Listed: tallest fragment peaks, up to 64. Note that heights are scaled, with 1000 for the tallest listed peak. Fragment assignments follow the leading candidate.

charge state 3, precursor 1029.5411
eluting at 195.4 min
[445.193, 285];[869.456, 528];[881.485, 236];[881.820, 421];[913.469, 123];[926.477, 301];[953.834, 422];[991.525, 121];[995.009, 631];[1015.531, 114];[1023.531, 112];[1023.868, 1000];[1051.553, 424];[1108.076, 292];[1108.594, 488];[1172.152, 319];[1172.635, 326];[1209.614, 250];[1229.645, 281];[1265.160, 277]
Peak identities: y8 at 913.469, y15++ at 869.456, y16++ at 926.477, y17++ at 995.009, y18++ at 1051.553, y19++ at 1108.076, y20++ at 1172.152, y21++ at 1229.645, y22++ at 1265.160, b4 at 445.193, precursor-H2O+++ at 1023.531, precursor-NH3+++ at 1023.868
Leading candidate: DITDLADKLLHNPERIEVTPPNTTVER
Probability correct: 0.90
Modified residues: none; Formula: C133H220N38O46; Monoisotopic mass: 3085.6044 Da; Mass error: -0.9 ppm; Matched intensity: 66%; Bond coverage: 10 of 26; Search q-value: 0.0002; Protein: ATP-dependent RNA helicase RhlE (rhlE, Q88D48)

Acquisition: The sample was prepared from Pseudomonas putida KT2440. Conditions of this sample: strain: PaW85 (KT2440 isogenic); material: whole cells; genotype: rluA deletion; medium: M9 glucose + casamino acids; time: mid-log phase. Protease for the digest: trypsin. What were the spectra measured on? LTQ Orbitrap XL.